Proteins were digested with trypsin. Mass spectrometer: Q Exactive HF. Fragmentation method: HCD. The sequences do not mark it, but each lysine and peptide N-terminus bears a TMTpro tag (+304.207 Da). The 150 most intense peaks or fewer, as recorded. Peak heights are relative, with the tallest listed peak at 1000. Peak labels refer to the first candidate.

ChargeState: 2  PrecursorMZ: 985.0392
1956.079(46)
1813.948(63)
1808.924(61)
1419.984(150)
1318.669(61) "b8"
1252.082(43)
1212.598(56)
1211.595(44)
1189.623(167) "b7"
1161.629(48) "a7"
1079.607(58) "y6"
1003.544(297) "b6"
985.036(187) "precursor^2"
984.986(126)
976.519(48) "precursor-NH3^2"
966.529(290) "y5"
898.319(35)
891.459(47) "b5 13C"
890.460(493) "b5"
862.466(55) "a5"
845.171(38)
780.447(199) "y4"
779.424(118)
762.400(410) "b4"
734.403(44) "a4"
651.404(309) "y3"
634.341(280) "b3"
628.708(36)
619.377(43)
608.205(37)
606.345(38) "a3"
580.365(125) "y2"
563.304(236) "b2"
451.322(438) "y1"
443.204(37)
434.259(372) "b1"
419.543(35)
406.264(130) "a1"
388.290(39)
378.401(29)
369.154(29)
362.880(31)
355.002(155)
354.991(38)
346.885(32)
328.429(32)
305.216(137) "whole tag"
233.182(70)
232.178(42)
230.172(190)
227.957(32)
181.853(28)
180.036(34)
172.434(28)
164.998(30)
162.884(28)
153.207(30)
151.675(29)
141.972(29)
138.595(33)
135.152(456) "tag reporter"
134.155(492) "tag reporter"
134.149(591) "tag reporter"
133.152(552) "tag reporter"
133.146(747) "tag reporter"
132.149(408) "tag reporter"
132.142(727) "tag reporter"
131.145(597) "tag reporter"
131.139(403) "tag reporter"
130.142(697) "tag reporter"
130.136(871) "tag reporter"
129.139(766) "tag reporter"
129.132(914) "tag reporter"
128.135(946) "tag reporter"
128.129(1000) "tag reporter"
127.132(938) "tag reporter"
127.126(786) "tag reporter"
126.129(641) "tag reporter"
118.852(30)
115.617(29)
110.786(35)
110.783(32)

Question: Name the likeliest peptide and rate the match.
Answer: EEAQQLWEAEK
Match probability: 99%
Runners-up: n/a

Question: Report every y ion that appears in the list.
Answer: y1, y2, y3, y4, y5 and y6.

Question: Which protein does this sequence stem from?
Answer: Protein-tyrosine kinase 2-beta (Ptk2b, Q9QVP9), residues 791 to 801.

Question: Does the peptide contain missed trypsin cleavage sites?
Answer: Zero missed sites.